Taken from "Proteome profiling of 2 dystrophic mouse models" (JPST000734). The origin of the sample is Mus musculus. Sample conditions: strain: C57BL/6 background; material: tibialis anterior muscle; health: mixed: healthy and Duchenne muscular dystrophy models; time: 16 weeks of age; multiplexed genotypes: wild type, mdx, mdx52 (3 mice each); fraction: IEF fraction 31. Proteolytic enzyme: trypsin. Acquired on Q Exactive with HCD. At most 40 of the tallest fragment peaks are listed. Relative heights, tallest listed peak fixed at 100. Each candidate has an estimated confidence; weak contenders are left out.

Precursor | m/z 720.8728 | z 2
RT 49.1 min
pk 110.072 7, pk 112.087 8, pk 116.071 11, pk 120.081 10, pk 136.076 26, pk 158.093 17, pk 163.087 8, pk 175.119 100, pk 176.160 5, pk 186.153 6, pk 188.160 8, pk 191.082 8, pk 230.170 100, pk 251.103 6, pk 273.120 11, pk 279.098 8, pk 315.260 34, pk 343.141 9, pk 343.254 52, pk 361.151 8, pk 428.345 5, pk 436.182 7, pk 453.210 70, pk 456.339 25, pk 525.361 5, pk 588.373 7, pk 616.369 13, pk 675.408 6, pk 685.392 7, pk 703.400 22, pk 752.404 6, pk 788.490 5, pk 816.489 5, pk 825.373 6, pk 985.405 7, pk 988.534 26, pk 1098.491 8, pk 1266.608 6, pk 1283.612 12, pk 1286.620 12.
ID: [TMT6plex]-LLC[Carbamidomethyl]SIGDYDR
Estimated confidence: 0.99
Modifications: a TMT 6/10/11-plex tag on the N-terminus and carbamidomethylation on C3
Error: +2.0 ppm
Share of listed intensity explained: 85%
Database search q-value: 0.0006
Protein match: Superkiller complex protein 3 (Skic3, F8VPK0)
Position in protein: 1029-1038
Observed mass: 1439.731 Da
Order not fixed by the main ion series: G6-D7, Y8-D9
Peak labels:
| m/z | ion |
|---|---|
| 175.12 | y1 |
| 453.21 | y3 |
| 825.37 | y7 |
| 985.41 | y8 |
| 1098.49 | y9 |
| 343.25 | b1 |
| 456.34 | b2 |
| 616.37 | b3 |
| 703.40 | b4 |
| 816.49 | b5 |
| 988.53 | b7 |
| 158.09 | y1-NH3 |
| 273.12 | y2-NH3 |
| 436.18 | y3-NH3 |
| 685.39 | b4-H2O |
| 315.26 | a1 |
| 428.35 | a2 |
| 588.37 | a3 |
| 675.41 | a4 |
| 788.49 | a5 |
| 251.10 | DY-CO internal |
| 279.10 | DY internal |
| 343.14 | LC[Carbamidomethyl]S-H2O internal |
| 361.15 | LC[Carbamidomethyl]S internal |
| 112.09 | immonium R-NH3 |
| 136.08 | immonium Y |
| 230.17 | whole tag |